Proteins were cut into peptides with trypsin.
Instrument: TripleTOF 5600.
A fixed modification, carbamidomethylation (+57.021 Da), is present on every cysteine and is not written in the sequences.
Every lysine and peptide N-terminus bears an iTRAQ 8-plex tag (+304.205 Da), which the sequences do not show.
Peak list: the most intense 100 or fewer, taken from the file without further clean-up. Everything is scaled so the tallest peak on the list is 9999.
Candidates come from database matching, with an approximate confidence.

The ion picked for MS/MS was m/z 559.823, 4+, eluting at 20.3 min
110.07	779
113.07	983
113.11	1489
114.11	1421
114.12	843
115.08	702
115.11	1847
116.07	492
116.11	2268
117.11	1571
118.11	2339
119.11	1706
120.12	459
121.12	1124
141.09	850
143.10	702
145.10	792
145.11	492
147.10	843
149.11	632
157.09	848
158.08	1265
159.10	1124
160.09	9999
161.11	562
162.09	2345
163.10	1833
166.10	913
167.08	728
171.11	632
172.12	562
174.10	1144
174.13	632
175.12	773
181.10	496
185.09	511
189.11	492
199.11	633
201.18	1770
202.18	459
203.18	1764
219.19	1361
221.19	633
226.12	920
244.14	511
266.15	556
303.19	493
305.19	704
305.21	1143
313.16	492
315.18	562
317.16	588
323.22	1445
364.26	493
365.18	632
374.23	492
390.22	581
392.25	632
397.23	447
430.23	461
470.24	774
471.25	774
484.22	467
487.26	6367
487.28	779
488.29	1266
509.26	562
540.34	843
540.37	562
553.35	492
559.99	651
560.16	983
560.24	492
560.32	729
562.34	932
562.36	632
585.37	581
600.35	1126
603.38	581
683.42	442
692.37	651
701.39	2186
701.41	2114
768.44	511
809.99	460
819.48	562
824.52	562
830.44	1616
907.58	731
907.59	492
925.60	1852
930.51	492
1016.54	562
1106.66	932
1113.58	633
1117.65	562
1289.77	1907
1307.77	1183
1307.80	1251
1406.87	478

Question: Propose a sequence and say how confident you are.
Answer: SKTPTPSVETLPQSR (prob. 99%)

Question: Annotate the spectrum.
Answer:
175.12 y1
390.22 y3
487.26 y4
244.14 y4^2
600.35 y5
701.39 y6
830.44 y7
1016.54 y9
1113.58 y10
392.25 b1
925.60 b3
562.34 b5^2
1307.77 b7
1406.87 b8
768.44 b9^2
470.24 y4-17
907.59 b3-18
1106.66 b5-17
553.35 b5-18^2
1289.77 b7-18
364.26 a1
113.11 reporter
114.11 reporter
114.12 reporter
115.11 reporter
116.11 reporter
117.11 reporter
118.11 reporter
119.11 reporter
120.12 reporter
121.12 reporter

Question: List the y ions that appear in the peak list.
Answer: y1, y3, y4, y5, y6, y7, y9 and y10.

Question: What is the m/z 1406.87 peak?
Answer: m/z 1406.87, ion b8, the first 8 residues (SKTPTPSV), charge 1+.